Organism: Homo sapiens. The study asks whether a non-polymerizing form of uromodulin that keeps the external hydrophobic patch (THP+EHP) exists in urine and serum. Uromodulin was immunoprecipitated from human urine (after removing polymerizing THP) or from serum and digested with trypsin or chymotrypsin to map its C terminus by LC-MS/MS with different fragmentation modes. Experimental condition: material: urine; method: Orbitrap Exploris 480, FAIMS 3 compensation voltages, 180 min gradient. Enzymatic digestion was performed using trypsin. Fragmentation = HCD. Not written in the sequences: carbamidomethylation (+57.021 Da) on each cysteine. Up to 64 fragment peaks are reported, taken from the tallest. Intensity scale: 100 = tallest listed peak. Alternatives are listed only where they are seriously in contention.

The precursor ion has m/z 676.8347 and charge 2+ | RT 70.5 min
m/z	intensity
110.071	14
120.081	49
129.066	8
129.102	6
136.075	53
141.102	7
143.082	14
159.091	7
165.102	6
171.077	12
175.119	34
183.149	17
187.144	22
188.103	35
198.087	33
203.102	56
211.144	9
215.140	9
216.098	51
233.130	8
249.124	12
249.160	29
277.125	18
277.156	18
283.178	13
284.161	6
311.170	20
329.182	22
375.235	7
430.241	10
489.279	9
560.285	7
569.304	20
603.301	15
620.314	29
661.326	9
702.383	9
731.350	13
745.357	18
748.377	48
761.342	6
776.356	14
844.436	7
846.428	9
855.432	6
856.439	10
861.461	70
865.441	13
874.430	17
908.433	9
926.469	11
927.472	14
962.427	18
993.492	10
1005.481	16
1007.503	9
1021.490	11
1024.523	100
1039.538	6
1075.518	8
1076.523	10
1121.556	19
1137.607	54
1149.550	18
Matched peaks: imm Y = 136.08; imm W = 159.09; y1 = 175.12; a2 = 249.16; b2 = 277.16; y4 = 430.24; y6 = 745.36; y7 = 908.43; y8 = 1005.48; y9 = 1076.52
Suggested sequence: LYAPYWEPSAR
Estimated probability: 90%
Formula: C65H89N15O17
Theoretical neutral mass: 1351.6561 Da
Precursor error: -0.9 ppm
Matched intensity: 16%
Cleavages seen: 6 of 10
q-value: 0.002
Precursor neutral mass: 1351.655 Da
Termini: one end was not made by the enzyme